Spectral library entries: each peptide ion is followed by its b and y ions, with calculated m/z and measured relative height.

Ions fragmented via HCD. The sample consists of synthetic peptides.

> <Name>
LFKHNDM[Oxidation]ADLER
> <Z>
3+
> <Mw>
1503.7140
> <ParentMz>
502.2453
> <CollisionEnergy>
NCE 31
mass|I|label
175.1190|32|y1
261.1598|14|b2
304.1616|12|y2
320.6819|4|b5^2+
375.6762|2|y6^2+
378.1954|24|b6^2+
417.2456|63|y3
451.7131|4|b7^2+
487.2317|1|b8^2+
526.3137|1|b4
532.2725|59|y4
544.7451|9|b9^2+
558.7405|100|y9^2+
601.2872|3|b10^2+
603.3097|67|y5
622.7880|62|y10^2+
640.3566|4|b5
696.3223|77|y11^2+
750.3451|19|y6
755.3835|5|b6
865.3720|11|y7
979.4149|27|y8
1116.4739|12|y9

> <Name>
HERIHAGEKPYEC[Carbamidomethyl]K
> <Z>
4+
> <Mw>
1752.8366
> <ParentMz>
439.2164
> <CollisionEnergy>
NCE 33
mass|I|label
147.1128|23|y1
212.1086|10|b3^2+
267.1088|12|b2
268.6506|6|b4^2+
307.1435|100|y2
337.1801|61|b5^2+
348.6547|96|y5^2+
372.6986|39|b6^2+
385.8721|24|b10^3+
401.2094|64|b7^2+
406.8572|4|y10^3+
412.7022|5|y6^2+
423.2099|14|b3
436.1860|37|y3
440.2266|18|b11^3+
465.7307|86|b8^2+
477.2235|4|y7^2+
483.2408|9|b12^3+
505.7342|6|y8^2+
529.7781|61|b9^2+
536.2939|16|b4
536.5843|6|b13^3+
539.5999|24|y13^3+
541.2527|11|y9^2+
578.3045|6|b10^2+
599.2494|77|y4
609.7822|4|y10^2+
659.8362|5|b11^2+
673.3528|22|b5
696.3021|74|y5
724.3575|7|b12^2+
744.3900|9|b6
801.4114|10|b7
930.4540|21|b8

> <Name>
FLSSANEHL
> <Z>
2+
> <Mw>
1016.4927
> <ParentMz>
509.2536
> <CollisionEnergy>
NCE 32
mass|I|label
132.1019|2|y1
261.1598|20|b2
269.1608|31|y2
348.1918|2|b3
398.2034|6|y3
512.2463|7|y4
583.2834|9|y5
670.3155|14|y6
757.3475|100|y7
870.4316|10|y8

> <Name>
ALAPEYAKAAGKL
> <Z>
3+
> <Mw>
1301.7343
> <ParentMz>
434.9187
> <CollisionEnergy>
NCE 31
mass|I|label
185.1284|72|b2
256.1656|11|b3
260.1969|11|y2
294.1974|3|y6^2+
317.2183|1|y3
329.7159|2|y7^2+
411.2476|2|y8^2+
475.7689|3|y9^2+
482.2609|3|b5
524.2953|100|y10^2+
559.8138|36|y11^2+
587.3875|34|y6
645.3243|4|b6
658.4246|29|y7
716.3614|2|b7
821.4880|40|y8
950.5306|19|y9
1047.5834|2|y10

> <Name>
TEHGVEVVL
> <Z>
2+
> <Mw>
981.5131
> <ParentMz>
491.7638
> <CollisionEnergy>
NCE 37
mass|I|label
132.1019|48|y1
231.1703|14|y2
327.1481|2|b6^2+
368.1565|27|b3
425.1779|32|b4
524.2463|41|b5
653.2889|100|b6
752.3574|35|b7
851.4258|2|b8

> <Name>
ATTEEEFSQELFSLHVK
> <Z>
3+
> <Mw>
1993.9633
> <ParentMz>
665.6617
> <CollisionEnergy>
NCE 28
mass|I|label
147.1128|15|y1
173.0921|66|b2
246.1812|15|y2
365.7159|10|y6^2+
383.2401|22|y3
403.1823|4|b4
422.2580|9|y7^2+
486.7793|2|y8^2+
496.3242|15|y4
550.8086|6|y9^2+
583.3562|57|y5
594.3246|19|y10^2+
661.2675|6|b6
667.8588|19|y11^2+
730.4246|100|y6
732.3801|23|y12^2+
796.9014|54|y13^2+
843.5087|46|y7
861.4227|34|y14^2+
911.9465|74|y15^2+
962.4703|7|y16^2+
972.5513|40|y8
1100.6099|12|y9
1187.6418|22|y10
1334.7103|11|y11
1463.7529|3|y12

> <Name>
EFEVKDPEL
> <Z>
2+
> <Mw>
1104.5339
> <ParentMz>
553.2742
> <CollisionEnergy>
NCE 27
mass|I|label
132.1019|100|y1
261.1445|4|y2
277.1183|25|b2
358.1973|41|y3
406.1609|16|b3
473.2242|16|y4
601.3192|65|y5
700.3876|52|y6
748.3512|9|b6
829.4302|61|y7
845.4039|15|b7
974.4465|21|b8

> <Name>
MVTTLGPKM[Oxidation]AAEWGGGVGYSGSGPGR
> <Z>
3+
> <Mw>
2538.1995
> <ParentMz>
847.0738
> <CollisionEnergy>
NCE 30
mass|I|label
175.1190|3|y1
231.1162|9|b2
329.1932|4|y3
332.1638|3|b3
386.2146|6|y4
433.2115|3|b4
473.2467|4|y5
530.2681|17|y6
546.2956|1|b5
617.3002|33|y7
623.8121|3|b12^2+
647.3022|3|y14^2+
716.8518|2|b13^2+
745.3625|6|b14^2+
773.8733|2|b15^2+
780.3635|19|y8
802.3840|7|b16^2+
837.3849|100|y9
880.4290|1|b18^2+
936.4534|10|y10
968.9521|2|y20^2+
975.5002|2|b9
993.4749|12|y11
997.4629|5|y21^2+
1046.5374|4|b10
1050.4963|21|y12
1107.5178|37|y13
1117.5745|4|b11
1155.0526|1|y24^2+
1246.6171|18|b12
1293.5970|10|y14
1422.6396|1|y15
1432.6963|1|b13

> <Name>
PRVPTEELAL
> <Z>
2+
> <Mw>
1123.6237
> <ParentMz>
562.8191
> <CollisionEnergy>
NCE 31
mass|I|label
132.1019|16|y1
203.1390|21|y2
254.1611|4|b2
276.1686|1|b5^2+
316.2231|1|y3
340.6899|6|b6^2+
353.2296|4|b3
405.2112|39|b7^2+
461.7533|15|b8^2+
497.2718|4|b9^2+
551.3300|5|b5
680.3726|15|b6
809.4152|100|b7
922.4993|43|b8
993.5364|20|b9